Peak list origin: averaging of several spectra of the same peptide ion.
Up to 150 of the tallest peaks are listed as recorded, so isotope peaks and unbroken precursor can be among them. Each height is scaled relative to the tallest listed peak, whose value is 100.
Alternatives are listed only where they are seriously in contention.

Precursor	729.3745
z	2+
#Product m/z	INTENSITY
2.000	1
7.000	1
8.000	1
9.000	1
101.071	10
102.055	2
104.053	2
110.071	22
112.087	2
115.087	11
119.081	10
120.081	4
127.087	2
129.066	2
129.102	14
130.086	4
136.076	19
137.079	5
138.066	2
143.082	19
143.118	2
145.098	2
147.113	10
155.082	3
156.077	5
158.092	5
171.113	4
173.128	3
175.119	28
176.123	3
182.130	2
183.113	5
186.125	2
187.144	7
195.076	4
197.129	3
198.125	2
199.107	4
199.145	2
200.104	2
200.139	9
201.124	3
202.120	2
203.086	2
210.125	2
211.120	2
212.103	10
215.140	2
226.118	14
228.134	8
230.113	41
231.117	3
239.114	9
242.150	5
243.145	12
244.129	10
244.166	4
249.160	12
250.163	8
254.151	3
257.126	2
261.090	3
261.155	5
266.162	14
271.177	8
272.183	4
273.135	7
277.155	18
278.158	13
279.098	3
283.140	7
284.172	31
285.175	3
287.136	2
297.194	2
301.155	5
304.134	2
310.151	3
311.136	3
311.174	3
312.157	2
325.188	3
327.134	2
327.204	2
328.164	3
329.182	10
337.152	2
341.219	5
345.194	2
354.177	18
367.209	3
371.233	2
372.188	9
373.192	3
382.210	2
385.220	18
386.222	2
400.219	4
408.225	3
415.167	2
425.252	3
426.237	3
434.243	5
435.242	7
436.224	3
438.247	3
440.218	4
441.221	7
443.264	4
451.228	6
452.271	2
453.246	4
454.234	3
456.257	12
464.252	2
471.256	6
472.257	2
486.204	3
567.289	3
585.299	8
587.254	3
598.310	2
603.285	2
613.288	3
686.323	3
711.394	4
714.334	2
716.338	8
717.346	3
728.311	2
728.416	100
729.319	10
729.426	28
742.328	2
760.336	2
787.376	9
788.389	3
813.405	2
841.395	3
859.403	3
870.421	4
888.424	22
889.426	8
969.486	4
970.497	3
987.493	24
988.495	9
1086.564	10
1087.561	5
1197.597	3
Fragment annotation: 147.113 -> y1+, 284.172 -> y2+, 385.220 -> y3+, 456.257 -> y4+, 585.299 -> y5+, 716.338 -> y6+, 787.376 -> y7+, 888.424 -> y8+, 987.493 -> y9+, 1086.564 -> y10+, 143.082 -> b2+, 244.129 -> b3+, 372.188 -> b4+, 471.256 -> b5+, 129.102 -> y1-H2O+, 130.086 -> y1-NH3+, 266.162 -> y2-H2O+, 367.209 -> y3-H2O+, 438.247 -> y4-H2O+, 567.289 -> y5-H2O+, 870.421 -> y8-H2O+, 969.486 -> y9-H2O+, 1197.597 -> y11-NH3+, 226.118 -> b3-H2O+, 354.177 -> b4-H2O+, 453.246 -> b5-H2O+, 454.234 -> b5-NH3+, 115.087 -> a2+, 443.264 -> a5+, 283.140 -> ATQ-H2O internal, 301.155 -> ATQ internal, 304.134 -> TAM internal, 310.151 -> ATH internal, 311.174 -> TQV-H2O internal, 327.204 -> QVV internal, 329.182 -> TQV internal, 371.233 -> VVTA internal, 400.219 -> ATQV internal, 101.071 -> immonium Q, 102.055 -> immonium E, 104.053 -> immonium M, 110.071 -> immonium H, 285.175 -> y2+ M+1, 373.192 -> b4+ M+1, 386.222 -> y3+ M+1, 472.257 -> b5+ M+1, 717.346 -> y6+ M+1, 788.389 -> y7+ M+1, 889.426 -> y8+ M+1, 970.497 -> y9-H2O+ M+1, 988.495 -> y9+ M+1, 1087.561 -> y10+ M+1
Hits:
1) AATQVVTAMEATHK	high
PTMs: none
Chemical formula: C61H104N18O21S
Species: Escherichia coli
Residues the ladder does not order: none

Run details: The sample was prepared from Escherichia coli. Fragmentation by HCD.